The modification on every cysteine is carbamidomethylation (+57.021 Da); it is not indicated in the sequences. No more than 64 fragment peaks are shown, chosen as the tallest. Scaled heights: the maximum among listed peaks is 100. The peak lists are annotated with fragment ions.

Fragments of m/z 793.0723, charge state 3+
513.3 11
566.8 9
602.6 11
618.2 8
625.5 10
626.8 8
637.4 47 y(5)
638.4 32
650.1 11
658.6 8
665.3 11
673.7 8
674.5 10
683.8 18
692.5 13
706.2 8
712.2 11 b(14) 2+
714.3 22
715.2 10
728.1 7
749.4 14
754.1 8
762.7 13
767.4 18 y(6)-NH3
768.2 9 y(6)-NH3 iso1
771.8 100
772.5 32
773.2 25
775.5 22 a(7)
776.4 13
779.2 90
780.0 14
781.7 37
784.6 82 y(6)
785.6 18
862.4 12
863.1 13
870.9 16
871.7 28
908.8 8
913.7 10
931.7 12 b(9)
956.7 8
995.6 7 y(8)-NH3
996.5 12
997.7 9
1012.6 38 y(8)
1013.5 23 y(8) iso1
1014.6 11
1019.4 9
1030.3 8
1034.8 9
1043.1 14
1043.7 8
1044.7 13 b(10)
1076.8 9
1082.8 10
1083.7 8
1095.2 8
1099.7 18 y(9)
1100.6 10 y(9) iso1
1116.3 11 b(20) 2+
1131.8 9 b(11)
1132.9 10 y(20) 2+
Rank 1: LLDVHPQGAISFSGK[Carbamyl]FPDMFK [probable]
Mods: carbamylation on K15 | Calculated monoisotopic mass: 2376.1936 Da | Error: +0.6 ppm | Source protein: Iron-uptake system-binding protein (feuA, P40409) | Residues: 71-91 | Organism: Bacillus subtilis | Precursor neutral mass: 2376.195 Da

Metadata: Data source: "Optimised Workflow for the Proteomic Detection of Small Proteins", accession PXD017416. The sample was prepared from Bacillus subtilis subsp. subtilis str. 168. Experimental condition: strain: 168 trp+; material: cells; extract: Lys-C digest; method: LTQ Orbitrap Elite, CID. Fragmentation was carried out by CID. The fragment scans are low resolution (about ±0.5 m/z).